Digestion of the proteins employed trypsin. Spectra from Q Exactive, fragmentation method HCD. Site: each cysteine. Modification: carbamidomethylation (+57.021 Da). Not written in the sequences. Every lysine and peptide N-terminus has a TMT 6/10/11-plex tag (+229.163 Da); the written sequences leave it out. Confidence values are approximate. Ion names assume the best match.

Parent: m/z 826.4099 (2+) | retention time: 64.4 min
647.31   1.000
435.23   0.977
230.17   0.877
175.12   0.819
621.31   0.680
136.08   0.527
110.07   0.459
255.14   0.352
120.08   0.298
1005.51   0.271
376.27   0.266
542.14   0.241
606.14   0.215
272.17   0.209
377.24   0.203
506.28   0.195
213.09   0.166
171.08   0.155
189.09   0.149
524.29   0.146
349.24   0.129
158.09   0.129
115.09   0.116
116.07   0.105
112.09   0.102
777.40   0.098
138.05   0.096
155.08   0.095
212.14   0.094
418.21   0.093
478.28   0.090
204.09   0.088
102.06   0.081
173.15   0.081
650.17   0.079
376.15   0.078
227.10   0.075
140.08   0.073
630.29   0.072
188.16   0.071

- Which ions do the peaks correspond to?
  647.31 -> y5, 435.23 -> y3, 230.17 -> whole tag, 175.12 -> y1, 621.31 -> b3, 136.08 -> imm(Y), 255.14 -> y2-17, 120.08 -> imm(F), 1005.51 -> b7, 272.17 -> y2, 377.24 -> b1, 506.28 -> b2, 213.09 -> int DP, 349.24 -> a1, 158.09 -> y1-17, 112.09 -> imm(R-17), 777.40 -> b5, 418.21 -> y3-17, 478.28 -> a2, 102.06 -> imm(E), 376.15 -> int PDY, 630.29 -> y5-17

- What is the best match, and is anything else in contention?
  FEDGVLDPDYPR [99%]